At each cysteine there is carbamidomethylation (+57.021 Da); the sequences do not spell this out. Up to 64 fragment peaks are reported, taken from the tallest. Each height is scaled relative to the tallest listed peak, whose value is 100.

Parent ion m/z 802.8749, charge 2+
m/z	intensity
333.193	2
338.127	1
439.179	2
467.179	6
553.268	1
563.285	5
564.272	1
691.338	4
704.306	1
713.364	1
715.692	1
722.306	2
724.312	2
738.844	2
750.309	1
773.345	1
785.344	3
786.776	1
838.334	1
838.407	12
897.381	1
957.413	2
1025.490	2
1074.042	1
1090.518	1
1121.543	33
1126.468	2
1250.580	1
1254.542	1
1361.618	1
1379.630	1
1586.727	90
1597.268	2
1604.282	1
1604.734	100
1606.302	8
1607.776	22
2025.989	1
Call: QPEEPWFQTEWK (99%)
Formula: C76H101N17O22
Error: +2.8 ppm
Bond coverage: 8 of 11
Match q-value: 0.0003
Protein's organism: Escherichia coli
Measured neutral mass: 1603.735 Da
Interpreted peaks: [(333.19, "y2"), (467.18, "b4-NH3"), (563.29, "y4"), (691.34, "y5"), (738.84, "y11^2+"), (750.31, "b6-NH3"), (838.41, "y6"), (897.38, "b7-NH3"), (1121.54, "y8"), (1126.47, "b9-NH3"), (1250.58, "y9"), (1254.54, "b10-H2O"), (1361.62, "y10-H2O"), (1379.63, "y10"), (1604.73, "precursor")]

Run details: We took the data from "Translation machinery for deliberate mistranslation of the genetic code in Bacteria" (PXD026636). This sample is of Escherichia coli origin. Enzyme used for proteolysis: trypsin. The instrument used was timsTOF Pro.